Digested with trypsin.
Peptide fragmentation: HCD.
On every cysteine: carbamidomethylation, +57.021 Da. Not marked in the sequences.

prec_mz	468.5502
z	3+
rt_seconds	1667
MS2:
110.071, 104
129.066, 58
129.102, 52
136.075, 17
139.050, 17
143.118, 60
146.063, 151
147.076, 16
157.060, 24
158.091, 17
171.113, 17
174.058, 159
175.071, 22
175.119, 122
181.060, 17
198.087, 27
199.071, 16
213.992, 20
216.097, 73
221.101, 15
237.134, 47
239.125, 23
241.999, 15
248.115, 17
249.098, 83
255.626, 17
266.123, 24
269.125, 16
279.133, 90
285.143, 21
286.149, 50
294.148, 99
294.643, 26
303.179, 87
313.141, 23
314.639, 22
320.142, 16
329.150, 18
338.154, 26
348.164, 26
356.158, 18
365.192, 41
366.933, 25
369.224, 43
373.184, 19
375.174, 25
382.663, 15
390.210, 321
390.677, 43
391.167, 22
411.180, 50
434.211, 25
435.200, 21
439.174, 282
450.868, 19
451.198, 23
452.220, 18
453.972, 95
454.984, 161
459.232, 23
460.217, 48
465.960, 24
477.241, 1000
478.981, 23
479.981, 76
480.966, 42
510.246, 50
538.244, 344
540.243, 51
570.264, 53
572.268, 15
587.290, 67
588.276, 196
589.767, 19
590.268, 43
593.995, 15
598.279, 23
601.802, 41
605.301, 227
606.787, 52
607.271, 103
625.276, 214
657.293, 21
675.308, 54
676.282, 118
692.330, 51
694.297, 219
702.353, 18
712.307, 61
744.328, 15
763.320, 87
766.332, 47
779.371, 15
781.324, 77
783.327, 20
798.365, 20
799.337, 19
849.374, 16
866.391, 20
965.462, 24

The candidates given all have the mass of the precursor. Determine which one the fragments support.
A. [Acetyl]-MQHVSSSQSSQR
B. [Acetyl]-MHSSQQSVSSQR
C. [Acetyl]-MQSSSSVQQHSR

Answer: A, [Acetyl]-MQHVSSSQSSQR. Series b and y, matched ions: 17 for A, 6 for B and 2 for C.

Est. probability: 99%
Ion assignments: {"immonium H": 110.071, "a1": 146.063, "int. SS-28": 147.076, "int. SS-18": 157.060, "y1-17": 158.091, "b1": 174.058, "int. SS": 175.071, "y1": 175.119, "int. SQ-18": 198.087, "int. SQ": 216.097, "int. HV": 237.134, "y4^2": 239.125, "int. QH": 266.123, "y2-17": 286.149, "y5-18^2": 294.148, "y5-17^2": 294.643, "y2": 303.179, "b5^2": 313.141, "y6-17^2": 338.154, "int. QHV": 365.192, "y3-17": 373.184, "y3": 390.210, "b7-18^2": 391.167, "a3": 411.180, "b3": 439.174, "y4-18": 459.232, "y4-17": 460.217, "y4": 477.241, "a4": 510.246, "b4": 538.244, "y5-18": 587.290, "y5-17": 588.276, "y5": 605.301, "y11-18^2": 606.787, "b5-18": 607.271, "b5": 625.276, "y6-17": 675.308, "y6": 692.330, "b6-18": 694.297, "b6": 712.307, "y7": 779.371, "b7-18": 781.324, "b7": 799.337, "y8-17": 849.374, "y8": 866.391, "y9": 965.462}